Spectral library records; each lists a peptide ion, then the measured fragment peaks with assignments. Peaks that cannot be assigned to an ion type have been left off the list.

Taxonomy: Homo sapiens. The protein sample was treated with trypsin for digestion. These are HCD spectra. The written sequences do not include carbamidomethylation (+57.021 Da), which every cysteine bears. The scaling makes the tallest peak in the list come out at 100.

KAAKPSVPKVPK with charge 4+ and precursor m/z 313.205
101.107 4 a1
122.586 3 y2++
129.102 100 y1-H2O
130.086 13 y1-NH3
147.112 22 y1
172.120 3 y3++
183.112 7 b2-NH3
200.139 8 b2
226.154 45 y2-H2O
227.139 3 y2-NH3
244.165 51 y2
254.149 6 b3-NH3
266.149 4 int(PSV-H2O)
271.176 5 b3
284.160 4 int(PSV)
284.516 3 y8+++
284.694 7 y5++
308.948 4 precursor-NH3++++
309.199 3 precursor-NH3++++ isotope
325.222 9 y3-H2O
343.233 7 y3
374.572 2 y11+++
382.245 3 b4-NH3
399.270 3 b4
412.254 2 int(KPSV)
426.270 4 y8++
445.775 2 b9-NH3++
568.380 7 y5
608.375 3 int(PSVPKV)
665.396 4 b7-NH3
682.423 3 b7
Reliability: 0.99

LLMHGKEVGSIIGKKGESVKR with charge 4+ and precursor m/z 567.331
102.055 14 immonium E
104.053 71 immonium M
110.071 57 immonium H
173.128 27 int(SI-CO)
175.118 64 y1
183.112 18 int(SI-H2O)
186.123 24 int(GK)
199.180 100 a2
201.123 21 int(SI)
227.174 64 b2
269.106 31 int(MH)
402.237 17 y7++
454.752 15 b8++
489.312 14 y4
494.795 51 y9++
510.788 17 y19++++
511.042 25 y19++++ isotope
551.341 61 y10++
563.080 19 precursor-NH3++++
607.879 15 y11++
637.036 49 y18+++
637.368 65 y18+++ isotope
651.393 16 y12++
675.378 62 y6
679.906 80 y13++
680.715 58 y19+++
718.418 28 y20+++
729.438 15 y14++
793.956 20 y15++
803.474 32 y7
988.578 15 y9
Reliability: 0.99